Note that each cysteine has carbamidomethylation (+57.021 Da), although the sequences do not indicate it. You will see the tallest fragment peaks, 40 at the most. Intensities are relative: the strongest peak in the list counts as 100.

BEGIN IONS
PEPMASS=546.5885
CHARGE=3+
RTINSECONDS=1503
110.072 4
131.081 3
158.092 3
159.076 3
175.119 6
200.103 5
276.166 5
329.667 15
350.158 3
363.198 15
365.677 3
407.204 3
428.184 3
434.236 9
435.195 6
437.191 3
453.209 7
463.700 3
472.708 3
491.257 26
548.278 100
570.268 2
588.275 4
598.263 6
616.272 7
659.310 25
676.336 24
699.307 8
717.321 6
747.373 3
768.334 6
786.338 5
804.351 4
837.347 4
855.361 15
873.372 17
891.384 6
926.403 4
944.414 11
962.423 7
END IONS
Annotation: 175.119 y1 +R, 276.166 y2 +T, 363.198 y3 +S, 434.236 y4 +A, 491.257 y5 +G, 548.278 y6 +G, 676.336 y7 +Q, 747.373 y8 +A, 453.209 b4, 616.272 b5 +Y, 717.321 b6 +T, 804.351 b7 +S, 891.384 b8 +S, 962.423 b9 +A, 158.092 y1-NH3, 659.310 y7-NH3, 329.667 y7-H2O++, 365.677 y8-NH3++, 435.195 b4-H2O, 598.263 b5-H2O, 699.307 b6-H2O, 350.158 b6-H2O++, 786.338 b7-H2O, 873.372 b8-H2O, 437.191 b8-H2O++, 944.414 b9-H2O, 472.708 b9-H2O++, 588.275 a5, 131.081 int(SA-CO), 159.076 int(SA), 200.103 int(AQ), 110.072 immonium H
Ranking:
1) ESVHYTSSAQGGASTR (99%)
Chemical formula: C66H104N22O27
Theoretical neutral mass: 1636.7441 Da
Precursor mass error: -0.3 ppm
Explained intensity: 89%
Bonds covered: 12 of 15
From protein: Lysophosphatidic acid receptor 2 (LPAR2, Q9HBW0)
Location: 318-333

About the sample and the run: Sampled organism(s): Homo sapiens. Digestion enzyme: trypsin. Fragmentation method: HCD.